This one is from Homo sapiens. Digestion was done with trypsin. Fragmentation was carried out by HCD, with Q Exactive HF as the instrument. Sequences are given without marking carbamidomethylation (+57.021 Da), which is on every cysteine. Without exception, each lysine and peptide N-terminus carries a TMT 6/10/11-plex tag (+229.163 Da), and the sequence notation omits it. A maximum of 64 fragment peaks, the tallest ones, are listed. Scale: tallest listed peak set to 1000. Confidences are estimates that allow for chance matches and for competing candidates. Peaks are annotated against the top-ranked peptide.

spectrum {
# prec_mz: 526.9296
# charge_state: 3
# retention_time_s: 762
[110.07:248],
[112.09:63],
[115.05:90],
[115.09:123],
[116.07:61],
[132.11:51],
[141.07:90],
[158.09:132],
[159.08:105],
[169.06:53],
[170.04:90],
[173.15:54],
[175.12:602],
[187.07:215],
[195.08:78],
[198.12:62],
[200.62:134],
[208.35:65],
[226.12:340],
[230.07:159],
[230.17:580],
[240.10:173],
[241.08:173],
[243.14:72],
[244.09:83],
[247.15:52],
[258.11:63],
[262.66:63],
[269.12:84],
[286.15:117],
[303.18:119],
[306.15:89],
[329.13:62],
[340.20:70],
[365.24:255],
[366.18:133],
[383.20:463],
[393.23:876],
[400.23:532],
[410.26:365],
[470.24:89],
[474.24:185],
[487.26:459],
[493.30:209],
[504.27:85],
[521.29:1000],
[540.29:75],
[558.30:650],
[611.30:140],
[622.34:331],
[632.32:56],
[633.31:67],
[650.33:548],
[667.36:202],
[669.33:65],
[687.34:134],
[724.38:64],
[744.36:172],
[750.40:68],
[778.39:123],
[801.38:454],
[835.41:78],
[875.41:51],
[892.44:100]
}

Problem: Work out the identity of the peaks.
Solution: immonium R-17 at 112.09, internal GG at 115.05, internal AS-18 at 141.07, y1-17 at 158.09, internal AS at 159.08, internal GE-18 at 169.06, y1 at 175.12, internal GE at 187.07, internal PQ-28 at 198.12, y3^2+ at 200.62, internal PQ at 226.12, intact tag at 230.17, internal QE-18 at 240.10, internal GGE at 244.09, internal QE at 258.11, y2-17 at 286.15, y2 at 303.18, a1 at 365.24, y3-17 at 383.20, b1 at 393.23, y3 at 400.23, y4-17 at 470.24, y4 at 487.26, a2 at 493.30, b2-17 at 504.27, b2 at 521.29, y5-18 at 540.29, y5 at 558.30, a3 at 622.34, b3-18 at 632.32, b3-17 at 633.31, b3 at 650.33, y6-18 at 669.33, y6 at 687.34, y7 at 744.36, a4 at 750.40, b4 at 778.39, y8 at 801.38, b5 at 835.41, b6-17 at 875.41, b6 at 892.44

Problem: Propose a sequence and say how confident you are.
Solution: YQEQGGEASPQR, probability 99%

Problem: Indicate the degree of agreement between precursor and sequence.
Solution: The expected m/z is 526.9285, making the error +2.1 ppm.

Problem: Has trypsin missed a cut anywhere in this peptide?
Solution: Missed sites: 0.

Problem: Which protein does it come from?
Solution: Drebrin-like protein (DBNL, Q9UJU6), residues 224 to 235.